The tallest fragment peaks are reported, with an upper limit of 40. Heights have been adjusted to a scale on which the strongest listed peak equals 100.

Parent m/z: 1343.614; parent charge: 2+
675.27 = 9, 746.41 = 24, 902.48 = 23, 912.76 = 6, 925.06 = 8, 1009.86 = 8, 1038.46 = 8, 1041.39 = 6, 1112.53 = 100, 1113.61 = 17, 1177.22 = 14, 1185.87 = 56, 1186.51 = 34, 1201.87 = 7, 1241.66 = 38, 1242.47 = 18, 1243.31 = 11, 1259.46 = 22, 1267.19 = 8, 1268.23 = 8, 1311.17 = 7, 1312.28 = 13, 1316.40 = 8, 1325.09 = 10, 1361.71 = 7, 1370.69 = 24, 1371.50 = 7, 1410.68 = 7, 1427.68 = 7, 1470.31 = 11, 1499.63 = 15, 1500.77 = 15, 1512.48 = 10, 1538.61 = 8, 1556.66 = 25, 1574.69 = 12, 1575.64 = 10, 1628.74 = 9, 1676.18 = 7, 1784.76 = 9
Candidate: TTIPEEEEEEEEEPIGVAIEEER (90%)
Modifications: none; Chemical formula: C112H176N26O50; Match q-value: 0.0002; Precursor neutral mass: 2685.213 Da; Order not fixed by the main ion series: T1-I3, P4-E9, P14-I15, G16-V17, I19-R23
Interpreted peaks:
675.27,y(5)
746.41,y(6)
902.48,y(8)
1041.39,b(9)-NH3
1112.53,y(10)
1113.61,y(10) iso1
1177.22,y(20)-H2O²⁺
1185.87,y(20)²⁺
1241.66,y(11)
1242.47,y(11) iso1
1316.40,b(11)
1370.69,y(12)
1371.50,y(12) iso1
1427.68,b(12)-H2O
1499.63,y(13)
1500.77,y(13) iso1
1556.66,b(13)-H2O
1574.69,b(13)
1575.64,b(13) iso1
1628.74,y(14)
1784.76,b(15)

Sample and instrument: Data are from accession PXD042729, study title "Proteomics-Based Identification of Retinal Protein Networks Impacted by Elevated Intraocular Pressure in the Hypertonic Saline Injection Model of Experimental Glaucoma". Origin (species): Rattus norvegicus. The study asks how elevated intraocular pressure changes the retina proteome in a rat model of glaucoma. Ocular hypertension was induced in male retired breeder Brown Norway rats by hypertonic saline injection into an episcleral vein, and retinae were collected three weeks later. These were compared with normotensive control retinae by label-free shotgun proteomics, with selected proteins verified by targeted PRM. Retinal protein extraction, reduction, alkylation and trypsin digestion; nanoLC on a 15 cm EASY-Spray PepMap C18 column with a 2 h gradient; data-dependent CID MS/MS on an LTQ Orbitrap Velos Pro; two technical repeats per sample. Sample details: strain: Brown Norway; material: retina; health: ocular hypertension; treatment: hypertonic saline episcleral vein injection; time: 3 weeks after ocular hypertension. Enzymatic digestion was performed using trypsin. Spectrometer: LTQ Orbitrap Velos. Fragments were measured at unit resolution, so match them within 0.5 m/z.